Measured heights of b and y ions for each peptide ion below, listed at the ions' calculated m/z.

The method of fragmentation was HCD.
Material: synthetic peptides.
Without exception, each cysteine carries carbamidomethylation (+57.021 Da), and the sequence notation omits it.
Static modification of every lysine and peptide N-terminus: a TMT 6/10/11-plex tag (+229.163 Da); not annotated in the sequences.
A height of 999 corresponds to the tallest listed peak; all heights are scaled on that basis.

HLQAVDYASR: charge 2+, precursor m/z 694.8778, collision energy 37
496.251|999 = y4
367.229|543 = b1
893.504|489 = b6
1022.527|445 = y9
447.256|337 = b6(2+)
175.119|282 = y1
480.313|250 = b2
909.442|239 = y8
608.372|195 = b3
679.409|185 = b4
781.384|152 = y7
778.477|98 = b5
1056.568|76 = b7
611.278|65 = y5
262.151|54 = y2
710.347|54 = y6
1127.605|54 = b8
333.188|43 = y3
389.742|33 = b5(2+)
528.787|22 = b7(2+)

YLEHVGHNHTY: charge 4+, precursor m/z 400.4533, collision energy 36
635.360|999 = b3
393.234|899 = b1
506.318|490 = b2
386.713|290 = b4(2+)
772.419|280 = b4
182.081|220 = y1
928.509|100 = b6
871.488|90 = b5
590.309|80 = b8(2+)
283.129|60 = y2
533.288|40 = b7(2+)
322.151|30 = y8(3+)
420.188|30 = y3
436.247|30 = b5(2+)
464.758|30 = b6(2+)
547.244|30 = y9(2+)
728.311|20 = y6

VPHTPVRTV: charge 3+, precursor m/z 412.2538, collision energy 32
329.239|999 = b1
571.356|739 = y5
282.179|450 = b3(2+)
110.071|400 = H immonium
426.291|380 = b2
332.703|210 = b4(2+)
286.182|180 = y5(2+)
474.303|130 = y4
563.350|120 = b3
672.404|100 = y6
375.235|70 = y3
219.134|20 = y2
118.086|10 = y1
336.706|10 = y6(2+)
430.763|10 = b6(2+)
664.398|10 = b4

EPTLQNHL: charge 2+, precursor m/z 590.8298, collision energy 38
359.213|999 = b1
912.499|979 = b6
798.456|949 = b5
269.161|809 = y2
670.397|809 = b4
557.313|699 = b3
525.282|200 = b7(2+)
383.204|190 = y3
822.447|130 = y7
456.266|70 = b2
624.346|30 = y5